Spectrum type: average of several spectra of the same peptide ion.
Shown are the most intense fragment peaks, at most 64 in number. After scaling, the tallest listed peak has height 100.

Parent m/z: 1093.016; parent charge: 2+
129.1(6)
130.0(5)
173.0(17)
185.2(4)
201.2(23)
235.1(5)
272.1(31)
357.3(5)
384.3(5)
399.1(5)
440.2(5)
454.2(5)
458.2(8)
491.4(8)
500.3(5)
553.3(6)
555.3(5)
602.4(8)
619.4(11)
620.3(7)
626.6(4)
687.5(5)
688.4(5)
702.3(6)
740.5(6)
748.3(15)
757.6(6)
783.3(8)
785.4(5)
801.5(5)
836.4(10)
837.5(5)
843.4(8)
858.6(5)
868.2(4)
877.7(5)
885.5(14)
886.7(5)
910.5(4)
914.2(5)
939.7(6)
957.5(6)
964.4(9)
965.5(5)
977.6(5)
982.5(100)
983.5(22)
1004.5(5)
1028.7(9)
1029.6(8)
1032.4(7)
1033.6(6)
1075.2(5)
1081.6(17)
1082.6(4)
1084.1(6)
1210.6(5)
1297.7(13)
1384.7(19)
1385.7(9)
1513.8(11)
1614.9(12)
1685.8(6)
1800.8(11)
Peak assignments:
- y1-H2O, 129.1
- b2, 201.2
- b3, 272.1
- a4, 357.3
- y4, 491.4
- b5, 500.3
- b6-H2O, 553.3
- y5-NH3, 602.4
- y5, 619.4
- y6, 748.3
- y13^2, 757.6
- b8-H2O, 783.3
- b8, 801.5
- y15^2, 843.4
- y7, 885.5
- y7 M+1, 886.7
- y8-H2O, 964.4
- y8, 982.5
- y8 M+1, 983.5
- y9, 1081.6
- y9 M+1, 1082.6
- precursor-H2O^2, 1084.1
- y10, 1210.6
- y11, 1297.7
- y12, 1384.7
- y12 M+1, 1385.7
- y13, 1513.8
- y14, 1614.9
- y15, 1685.8
- y16, 1800.8
Potential peptides:
1) TVAIDATESSEVPHEQQTDK, 0.99
Mods: none; Molecular formula: C90H145N25O38; Bonds covered: 15 of 19; Order taken from the database: T1-V2, Q17-K20

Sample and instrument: The sample derives from Zea mays. Spectra were acquired by HCD fragmentation. Fragment tolerance: 0.5 m/z.